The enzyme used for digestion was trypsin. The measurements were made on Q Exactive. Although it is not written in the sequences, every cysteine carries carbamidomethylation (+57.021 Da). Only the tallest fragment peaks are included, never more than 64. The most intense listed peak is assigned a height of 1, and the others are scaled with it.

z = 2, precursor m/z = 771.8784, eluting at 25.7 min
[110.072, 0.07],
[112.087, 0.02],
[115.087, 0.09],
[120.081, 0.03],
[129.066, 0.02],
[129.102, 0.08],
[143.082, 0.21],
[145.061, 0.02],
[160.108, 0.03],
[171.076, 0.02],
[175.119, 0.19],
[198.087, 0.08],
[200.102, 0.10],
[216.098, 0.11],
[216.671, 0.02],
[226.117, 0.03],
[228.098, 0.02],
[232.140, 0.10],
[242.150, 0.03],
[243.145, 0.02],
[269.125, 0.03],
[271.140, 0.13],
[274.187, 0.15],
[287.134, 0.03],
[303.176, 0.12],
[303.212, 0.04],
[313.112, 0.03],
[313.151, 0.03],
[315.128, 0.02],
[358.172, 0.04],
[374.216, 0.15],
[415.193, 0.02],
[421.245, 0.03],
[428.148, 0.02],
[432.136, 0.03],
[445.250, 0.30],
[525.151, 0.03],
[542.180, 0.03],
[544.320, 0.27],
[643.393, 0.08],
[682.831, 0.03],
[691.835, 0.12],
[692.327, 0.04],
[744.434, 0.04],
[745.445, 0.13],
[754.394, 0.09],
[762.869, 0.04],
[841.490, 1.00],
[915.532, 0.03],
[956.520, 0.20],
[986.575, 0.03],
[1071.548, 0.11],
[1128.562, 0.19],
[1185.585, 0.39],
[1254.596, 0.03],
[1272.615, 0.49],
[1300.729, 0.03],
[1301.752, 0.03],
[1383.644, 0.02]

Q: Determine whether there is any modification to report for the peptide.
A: No modification to report.

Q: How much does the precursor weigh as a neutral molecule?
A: 1541.742 Da, calculated as (m/z − 1.00728) × 2.

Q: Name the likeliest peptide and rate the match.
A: AAQSGGDDPTVVAAAGR
How sure: very strong

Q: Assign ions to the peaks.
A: 112.087 immonium R-NH3, 115.087 a2, 129.066 internal-AG, 143.082 b2, 145.061 internal-SG, 175.119 y1, 198.087 internal-QS-H2O, 200.102 internal-AQ, 216.098 internal-QS, 232.140 y2, 242.150 internal-VAA, 243.145 a3, 269.125 internal-AQS-H2O, 271.140 b3, 287.134 internal-AQS, 303.176 y3, 358.172 b4, 374.216 y4, 415.193 b5, 421.245 y9(2+), 445.250 y5, 544.320 y6, 643.393 y7, 691.835 y15-H2O(2+), 692.327 y15-NH3(2+), 744.434 y8, 762.869 p-H2O(2+), 841.490 y9, 956.520 y10, 1071.548 y11, 1128.562 y12, 1185.585 y13, 1254.596 y14-H2O, 1272.615 y14, 1383.644 y15-NH3

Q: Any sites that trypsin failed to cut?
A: Missed sites: 0.

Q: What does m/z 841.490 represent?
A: For m/z 841.490, the assignment is y9: the last 9 residues (PTVVAAAGR), charge 1+.

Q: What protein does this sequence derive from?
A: Antifreeze glycopeptide AFGP polyprotein (FRAAL2292, Q0RNE8), residues 302 to 318.

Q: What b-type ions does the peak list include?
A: b2, b3, b4 and b5.